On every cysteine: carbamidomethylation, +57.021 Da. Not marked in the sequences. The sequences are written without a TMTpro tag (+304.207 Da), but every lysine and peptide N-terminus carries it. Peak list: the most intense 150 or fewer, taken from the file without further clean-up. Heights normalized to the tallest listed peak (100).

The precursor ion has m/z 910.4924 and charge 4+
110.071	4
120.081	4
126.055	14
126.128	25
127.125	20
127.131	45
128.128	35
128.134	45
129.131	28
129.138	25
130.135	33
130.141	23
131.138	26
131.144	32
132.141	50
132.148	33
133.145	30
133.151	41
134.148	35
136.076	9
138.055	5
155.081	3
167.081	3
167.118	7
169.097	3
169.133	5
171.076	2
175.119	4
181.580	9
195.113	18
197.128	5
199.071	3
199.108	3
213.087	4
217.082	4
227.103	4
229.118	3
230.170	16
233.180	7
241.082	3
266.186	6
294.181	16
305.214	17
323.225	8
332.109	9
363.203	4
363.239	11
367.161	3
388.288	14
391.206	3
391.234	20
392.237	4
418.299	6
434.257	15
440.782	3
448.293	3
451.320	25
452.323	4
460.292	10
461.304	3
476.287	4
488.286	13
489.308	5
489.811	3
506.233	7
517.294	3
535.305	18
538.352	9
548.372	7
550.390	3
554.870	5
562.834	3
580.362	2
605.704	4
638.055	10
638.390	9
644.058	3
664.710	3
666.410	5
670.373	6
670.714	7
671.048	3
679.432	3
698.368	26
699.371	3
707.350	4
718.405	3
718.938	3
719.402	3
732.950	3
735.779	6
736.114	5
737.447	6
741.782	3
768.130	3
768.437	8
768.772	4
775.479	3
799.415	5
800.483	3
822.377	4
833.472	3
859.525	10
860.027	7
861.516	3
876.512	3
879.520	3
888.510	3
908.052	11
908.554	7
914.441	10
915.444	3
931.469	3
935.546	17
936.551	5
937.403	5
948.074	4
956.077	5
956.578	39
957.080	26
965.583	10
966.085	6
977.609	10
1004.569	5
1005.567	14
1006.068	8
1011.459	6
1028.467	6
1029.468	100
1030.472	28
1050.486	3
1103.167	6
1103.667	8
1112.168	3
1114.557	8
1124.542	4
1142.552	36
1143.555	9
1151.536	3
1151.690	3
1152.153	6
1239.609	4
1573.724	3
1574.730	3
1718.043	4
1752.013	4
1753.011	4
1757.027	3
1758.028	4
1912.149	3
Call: ETYTDDLPPPPVPPPAIKS(ph)PTAQSK (prob. 99%)
Monoisotopic mass: 3637.9466 Da | Backbone bonds with an ion: 15 of 24 | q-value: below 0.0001 | Source protein: Roundabout homolog 1 (ROBO1, Q9Y6N7) | Protein positions: 1474-1498 | Organism: Homo sapiens | Neutral mass: 3637.940 Da | Stretches of unproven order: P10-V12, P13-S19, P20-T21
Annotation: 1029.468: b6; 132.141: tag reporter; 127.131: tag reporter; 128.134: tag reporter; 133.151: tag reporter; 956.578: y13-H3PO4(2+); 1142.552: b7; 134.148: tag reporter; 128.128: tag reporter; 132.148: tag reporter; 130.135: tag reporter; 131.144: tag reporter; 133.145: tag reporter; 1030.472: b6 isotope; 129.131: tag reporter; 131.138: tag reporter; 957.080: y13-H3PO4(2+) isotope; 698.368: b3; 129.138: tag reporter; 451.320: y1; 126.128: tag reporter; 130.141: tag reporter; 391.234: int. PPPV; 127.125: tag reporter; 195.113: int. PP; 535.305: b2; 305.214: intact tag; 935.546: y6; 294.181: int. PPV; 434.257: b1; 1005.567: y13(2+); 488.286: int. PPPPV; 908.052: y12-H3PO4(2+); 914.441: b5; 859.525: y11-H3PO4(2+); 1143.555: b7 isotope; 136.076: immonium Y; 332.109: int. TDD; 538.352: y2; 1006.068: y13(2+) isotope; 1103.667: y16-H3PO4(2+) isotope; 768.437: y16(3+); 1114.557: a7; 167.118: int. PP-CO; 908.554: y12-H3PO4(2+) isotope; 860.027: y11-H3PO4(2+) isotope; 1103.167: y16-H3PO4(2+); 1011.459: b6-H2O; 670.373: a3; 737.447: y4; 1152.153: y16(2+); 1004.569: y7-H3PO4; 799.415: b4; 936.551: y6 isotope; 169.133: int. PV-CO; 666.410: y3; 197.128: int. PV; 1124.542: b7-H2O; 1239.609: b8; 768.772: y16(3+) isotope; 1718.043: y11-H3PO4; 217.082: int. TD; 363.203: int. PPPA; 476.287: int. PPPAI; 392.237: int. PPPV isotope; 452.323: y1 isotope; 199.108: int. PT; 915.444: b5 isotope; 169.097: int. PA; 1912.149: y13-H3PO4; 1151.690: y17-H3PO4(2+); 775.479: y9-H3PO4(2+); 718.938: y8-H3PO4(2+); 517.294: b2-H2O; 699.371: b3 isotope; 199.071: int. TD-H2O; 229.118: int. DL

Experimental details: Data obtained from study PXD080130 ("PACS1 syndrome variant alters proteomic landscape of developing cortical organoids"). Sample origin: Homo sapiens. The sample: material: cortical organoids. Protease: trypsin. Spectra were acquired by HCD fragmentation; the instrument was Orbitrap Fusion Lumos.